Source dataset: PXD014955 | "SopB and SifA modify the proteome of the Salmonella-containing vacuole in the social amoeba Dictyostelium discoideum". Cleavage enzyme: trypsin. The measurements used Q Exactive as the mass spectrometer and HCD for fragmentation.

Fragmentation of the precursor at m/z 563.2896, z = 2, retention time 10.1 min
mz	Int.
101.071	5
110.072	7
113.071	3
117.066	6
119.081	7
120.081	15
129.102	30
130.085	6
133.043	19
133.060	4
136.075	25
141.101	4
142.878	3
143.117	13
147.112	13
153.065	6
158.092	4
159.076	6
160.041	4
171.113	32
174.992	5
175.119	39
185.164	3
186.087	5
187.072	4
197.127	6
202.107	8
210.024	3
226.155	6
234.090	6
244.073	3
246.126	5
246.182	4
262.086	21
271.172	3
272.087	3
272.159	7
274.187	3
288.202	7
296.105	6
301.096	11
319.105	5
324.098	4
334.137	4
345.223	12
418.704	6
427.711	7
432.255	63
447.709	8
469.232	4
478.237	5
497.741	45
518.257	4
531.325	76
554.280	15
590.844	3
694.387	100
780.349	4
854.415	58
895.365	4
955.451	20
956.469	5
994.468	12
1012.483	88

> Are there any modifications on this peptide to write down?
Yes, it has carbamidomethylation on C4.

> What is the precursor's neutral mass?
Multiplying (m/z − 1.00728) by 2 gives a neutral mass of 1124.565 Da.

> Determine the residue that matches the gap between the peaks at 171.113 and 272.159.
Difference 101.046, in line with threonine (T) (residue mass 101.048).

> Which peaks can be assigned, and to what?
y1	175.119
y2	274.187
y3	345.223
y4	432.255
y5	531.325
y6	694.387
y7	854.415
y7^2	427.711
y8	955.451
y8^2	478.237
y9	1012.483
b2	171.113
b3	272.159
y1-NH3	158.092
y7-H2O^2	418.704
y8-H2O^2	469.232
y9-H2O	994.468
y9-H2O^2	497.741
a2	143.117
parent-H2O^2	554.280
internal GT	159.076
internal TC[Carbamidomethyl]-CO	234.090
internal TC[Carbamidomethyl]-H2O	244.073
internal TC[Carbamidomethyl]	262.086
internal C[Carbamidomethyl]Y-CO	296.105
internal GTC[Carbamidomethyl]-H2O	301.096
internal GTC[Carbamidomethyl]	319.105
internal C[Carbamidomethyl]Y	324.098
imm(C(cam))	133.043
imm(Y)	136.075

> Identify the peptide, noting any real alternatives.
IGTC[Carbamidomethyl]YVSAVR
Estimated confidence: very high
Alternative assignments: nothing close

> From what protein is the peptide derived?
Nucleoporin 210 (nup210, Q54IS9, Dictyostelium discoideum), residues 1413 to 1422.

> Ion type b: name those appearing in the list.
b2 and b3.

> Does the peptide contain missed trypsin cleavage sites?
No missed cleavages.